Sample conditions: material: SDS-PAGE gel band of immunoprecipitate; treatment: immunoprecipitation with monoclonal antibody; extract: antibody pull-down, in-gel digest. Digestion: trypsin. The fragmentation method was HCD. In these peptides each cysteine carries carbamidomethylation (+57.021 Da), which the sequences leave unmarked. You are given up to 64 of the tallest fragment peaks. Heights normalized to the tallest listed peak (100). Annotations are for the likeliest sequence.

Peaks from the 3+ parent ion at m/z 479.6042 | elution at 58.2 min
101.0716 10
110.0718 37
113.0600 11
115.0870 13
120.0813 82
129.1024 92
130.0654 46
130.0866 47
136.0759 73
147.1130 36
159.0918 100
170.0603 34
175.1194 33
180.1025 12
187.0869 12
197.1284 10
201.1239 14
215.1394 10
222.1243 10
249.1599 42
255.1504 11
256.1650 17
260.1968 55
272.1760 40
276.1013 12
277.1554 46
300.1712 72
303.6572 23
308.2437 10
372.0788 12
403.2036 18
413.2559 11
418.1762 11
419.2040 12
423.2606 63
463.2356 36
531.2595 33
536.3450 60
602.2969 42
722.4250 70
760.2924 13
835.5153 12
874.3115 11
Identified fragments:
147.11  y(1)
260.20  y(2)
423.26  y(3)
536.35  y(4)
722.43  y(5)
835.52  y(6)
256.17  b(3)
403.20  b(4)
531.26  b(5)
602.30  b(6)
129.10  y(1)-H2O
130.09  y(1)-NH3
115.09  a(2)
249.16  internal LY-CO
272.18  internal LW-CO
276.10  internal M[Oxidation]Q
277.16  internal LY
300.17  internal LW
413.26  internal LWL
463.24  internal WLY
101.07  immonium Q
136.08  immonium Y
159.09  immonium W
Putative peptide: AAIM[Oxidation]QALWLYIK
Estimated confidence: highly likely
Other contenders: ASIMQALWLYIK (less likely)
More than one sequence is compatible with the scan.
PTMs: oxidation on M4
Molecular formula: C69H109N15O16S
Calculated monoisotopic mass: 1435.7897 Da
Error: +0.7 ppm
Protein: SWI/SNF-related matrix-associated actin-dependent regulator of chromatin subfamily D member 2 (SMARCD2, Q92925)
Residues: 329-340
Precursor neutral mass: 1435.791 Da